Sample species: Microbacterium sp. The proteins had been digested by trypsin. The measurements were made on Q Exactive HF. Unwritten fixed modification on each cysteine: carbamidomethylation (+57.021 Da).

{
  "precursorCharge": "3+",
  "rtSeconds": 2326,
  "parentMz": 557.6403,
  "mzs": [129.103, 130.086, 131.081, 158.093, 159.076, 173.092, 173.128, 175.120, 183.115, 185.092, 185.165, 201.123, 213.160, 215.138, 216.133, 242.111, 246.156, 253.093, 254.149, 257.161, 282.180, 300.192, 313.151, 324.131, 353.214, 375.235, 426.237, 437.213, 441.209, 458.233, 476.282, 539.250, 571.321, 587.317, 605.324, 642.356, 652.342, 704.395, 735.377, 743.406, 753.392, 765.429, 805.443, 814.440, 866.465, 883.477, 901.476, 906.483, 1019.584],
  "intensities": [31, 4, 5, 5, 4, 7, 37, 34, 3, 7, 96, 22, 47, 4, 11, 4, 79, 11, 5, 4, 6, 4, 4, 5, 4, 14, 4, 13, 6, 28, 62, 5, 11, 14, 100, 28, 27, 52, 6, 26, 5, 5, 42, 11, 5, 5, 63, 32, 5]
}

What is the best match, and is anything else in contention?
1. SKHDAILTTVETTVR: near certain

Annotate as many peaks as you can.
158.093 is y1-NH3+; 173.128 is internal TV-CO; 175.120 is y1+; 201.123 is internal TV; 215.138 is internal LT; 216.133 is b2+; 253.093 is internal HD; 257.161 is y2-NH3+; 324.131 is internal HDA; 375.235 is y3+; 437.213 is internal HDAI; 476.282 is y4+; 539.250 is b5+; 587.317 is y5-H2O+; 605.324 is y5+; 652.342 is b6+; 704.395 is y6+; 765.429 is b7+; 805.443 is y7+; 866.465 is b8+; 906.483 is y8+; 1019.584 is y9+
Another precursor seems to contribute: VLSATALPDAR (2+, m/z 557.32): 213.160 is b2+; 246.156 is y2+; 300.192 is b3+; 458.233 is y4+; 571.321 is y5+; 642.356 is y6+; 743.406 is y7+; 814.440 is y8+; 901.476 is y9+